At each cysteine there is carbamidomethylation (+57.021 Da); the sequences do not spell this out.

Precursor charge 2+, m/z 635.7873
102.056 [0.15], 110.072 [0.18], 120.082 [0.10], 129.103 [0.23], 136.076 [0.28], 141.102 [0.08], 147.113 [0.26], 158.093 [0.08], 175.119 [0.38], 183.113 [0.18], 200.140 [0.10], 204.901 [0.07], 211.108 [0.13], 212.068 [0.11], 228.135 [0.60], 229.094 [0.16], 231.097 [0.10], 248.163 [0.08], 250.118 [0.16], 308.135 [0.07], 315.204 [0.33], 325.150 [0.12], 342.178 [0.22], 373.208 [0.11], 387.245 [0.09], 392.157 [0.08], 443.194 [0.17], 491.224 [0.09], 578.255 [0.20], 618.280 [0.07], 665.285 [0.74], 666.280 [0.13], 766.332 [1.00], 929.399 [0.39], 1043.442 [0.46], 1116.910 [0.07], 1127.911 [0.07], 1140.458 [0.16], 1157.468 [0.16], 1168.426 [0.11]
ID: INNYTSSSNDR
Confidence: very high
Other candidates: -
PTMs: none
Molecular formula: C50H79N17O22
Monoisotopic mass: 1269.5586 Da
Mass error: +1.2 ppm
Intensity explained: 62%
Precursor neutral mass: 1269.560 Da
Order taken from the database: I1-N2, S8-D10
Identified fragments: 136.076 is imm(Y), 158.093 is y1-NH3, 175.119 is y1, 200.140 is a2, 211.108 is b2-NH3, 228.135 is b2, 229.094 is internal NN, 325.150 is b3-NH3, 342.178 is b3, 392.157 is internal NNY, 491.224 is y4, 578.255 is y5, 665.285 is y6, 766.332 is y7, 929.399 is y8, 1043.442 is y9, 1140.458 is y10-NH3

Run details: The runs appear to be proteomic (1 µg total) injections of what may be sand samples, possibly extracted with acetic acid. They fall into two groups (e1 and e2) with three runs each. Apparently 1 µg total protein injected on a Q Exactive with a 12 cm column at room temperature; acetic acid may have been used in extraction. Protein digestion was performed with trypsin. How were the ions fragmented? By HCD.